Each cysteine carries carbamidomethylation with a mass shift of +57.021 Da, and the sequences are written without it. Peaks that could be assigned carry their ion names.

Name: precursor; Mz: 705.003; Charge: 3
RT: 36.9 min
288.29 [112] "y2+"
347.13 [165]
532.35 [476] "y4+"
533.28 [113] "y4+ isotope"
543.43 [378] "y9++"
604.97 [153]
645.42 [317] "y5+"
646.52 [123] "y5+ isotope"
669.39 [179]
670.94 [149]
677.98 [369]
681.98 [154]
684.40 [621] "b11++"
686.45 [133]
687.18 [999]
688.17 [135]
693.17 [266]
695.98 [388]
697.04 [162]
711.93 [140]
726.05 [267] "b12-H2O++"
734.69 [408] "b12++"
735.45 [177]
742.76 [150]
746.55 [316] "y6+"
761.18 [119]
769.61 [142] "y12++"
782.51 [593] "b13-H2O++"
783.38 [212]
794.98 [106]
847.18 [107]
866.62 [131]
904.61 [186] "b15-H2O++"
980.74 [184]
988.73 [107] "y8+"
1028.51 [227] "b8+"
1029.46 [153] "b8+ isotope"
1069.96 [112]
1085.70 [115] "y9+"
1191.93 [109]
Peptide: VMTLMCEYPELTLEDIR (very likely, 90%)
Chemical formula: C91H149N21O30S3
Monoisotopic mass: 2111.9941 Da
Matched intensity: 49%

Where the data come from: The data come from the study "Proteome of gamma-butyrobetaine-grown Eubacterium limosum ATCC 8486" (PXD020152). Taxon: Eubacterium limosum. Conditions of this sample: strain: ATCC 8486; genome: CP019962.1; material: cells; treatment: gamma-butyrobetaine as growth substrate; dose: 50 mM; medium: defined anaerobic low salt medium. Peptides were produced with trypsin as the protease. Tandem mass spectra were obtained on Orbitrap Fusion. Expect fragment mass errors of up to 0.5 m/z.